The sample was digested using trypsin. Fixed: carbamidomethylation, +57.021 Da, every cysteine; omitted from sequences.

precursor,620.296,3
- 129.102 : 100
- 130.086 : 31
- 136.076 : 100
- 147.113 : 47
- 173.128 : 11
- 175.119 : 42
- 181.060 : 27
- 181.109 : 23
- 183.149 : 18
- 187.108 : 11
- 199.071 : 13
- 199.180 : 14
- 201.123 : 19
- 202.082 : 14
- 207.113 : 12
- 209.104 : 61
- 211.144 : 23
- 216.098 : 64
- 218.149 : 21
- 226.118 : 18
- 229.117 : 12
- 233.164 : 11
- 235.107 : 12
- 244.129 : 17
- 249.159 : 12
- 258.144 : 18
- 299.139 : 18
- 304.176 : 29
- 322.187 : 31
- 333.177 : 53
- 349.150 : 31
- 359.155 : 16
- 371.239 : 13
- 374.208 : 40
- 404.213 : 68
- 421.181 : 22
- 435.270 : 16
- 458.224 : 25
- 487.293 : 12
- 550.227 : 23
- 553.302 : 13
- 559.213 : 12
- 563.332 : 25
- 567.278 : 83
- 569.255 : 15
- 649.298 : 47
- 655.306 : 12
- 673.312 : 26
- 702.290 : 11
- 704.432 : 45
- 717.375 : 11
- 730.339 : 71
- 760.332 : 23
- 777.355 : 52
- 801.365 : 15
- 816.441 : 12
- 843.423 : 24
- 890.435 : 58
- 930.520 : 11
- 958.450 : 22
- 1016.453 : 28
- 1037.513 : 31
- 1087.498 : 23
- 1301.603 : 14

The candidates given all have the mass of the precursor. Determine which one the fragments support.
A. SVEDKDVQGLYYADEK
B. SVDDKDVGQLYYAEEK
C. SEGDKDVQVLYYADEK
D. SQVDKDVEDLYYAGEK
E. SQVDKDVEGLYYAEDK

Option D. Matched b and y ions by option: 3 for A, 3 for B, 2 for C, 11 for D and 6 for E.

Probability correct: 0.99
Fragment ions:
129.10  y1-18
136.08  imm Y
567.28  y5
730.34  y6
404.21  y4
216.10  b2
333.18  y3
147.11  y1
130.09  y1-17
1016.45  b9
673.31  b6
458.22  int VDKD
843.42  y7
1087.50  y9
958.45  y8
258.14  y2-18
359.16  int DKD
199.07  b2-17
655.31  b6-18